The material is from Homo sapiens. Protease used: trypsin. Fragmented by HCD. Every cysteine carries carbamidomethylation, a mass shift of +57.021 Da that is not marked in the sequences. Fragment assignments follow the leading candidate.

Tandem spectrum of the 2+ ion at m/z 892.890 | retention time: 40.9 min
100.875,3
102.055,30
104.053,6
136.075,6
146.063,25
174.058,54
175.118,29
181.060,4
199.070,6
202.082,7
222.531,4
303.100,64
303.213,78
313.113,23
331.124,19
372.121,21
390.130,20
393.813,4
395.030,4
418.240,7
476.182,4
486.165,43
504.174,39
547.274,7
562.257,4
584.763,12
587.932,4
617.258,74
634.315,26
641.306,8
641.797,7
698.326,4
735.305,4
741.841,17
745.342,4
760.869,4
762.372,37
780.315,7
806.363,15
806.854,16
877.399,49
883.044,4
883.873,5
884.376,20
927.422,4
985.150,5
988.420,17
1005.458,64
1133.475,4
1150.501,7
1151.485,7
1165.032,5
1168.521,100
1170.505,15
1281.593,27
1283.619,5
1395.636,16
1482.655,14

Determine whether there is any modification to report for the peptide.
Reportable modification: yes; acetylation on the N-terminus.

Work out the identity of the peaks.
| m/z | ion |
|---|---|
| 175.118 | y1 |
| 303.213 | y2 |
| 418.240 | y3 |
| 634.315 | y5 |
| 762.372 | y6 |
| 877.399 | y7 |
| 1005.458 | y8 |
| 1168.521 | y9 |
| 584.763 | y9(2+) |
| 1281.593 | y10 |
| 641.306 | y10(2+) |
| 1395.636 | y11 |
| 698.326 | y11(2+) |
| 741.841 | y12(2+) |
| 806.363 | y13(2+) |
| 174.058 | b1 |
| 303.100 | b2 |
| 390.130 | b3 |
| 504.174 | b4 |
| 617.258 | b5 |
| 780.315 | b6 |
| 745.342 | y6-NH3 |
| 988.420 | y8-NH3 |
| 1150.501 | y9-H2O |
| 372.121 | b3-H2O |
| 486.165 | b4-H2O |
| 146.063 | a1 |
| 476.182 | a4 |
| 883.873 | precursor-H2O(2+) |
| 884.376 | precursor-NH3(2+) |
| 202.082 | SN internal |
| 313.113 | ESN-H2O internal |
| 331.124 | ESN internal |
| 102.055 | Imm-E |
| 104.053 | Imm-M |
| 136.075 | Imm-Y |

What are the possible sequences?
[Acetyl]-MESNLYQDQSEDKR (confidence 99%)

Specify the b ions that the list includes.
b1, b2, b3, b4, b5 and b6.

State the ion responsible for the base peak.
m/z 1168.521 is assigned as y9, that is, the last 9 residues (YQDQSEDKR), charge 1+.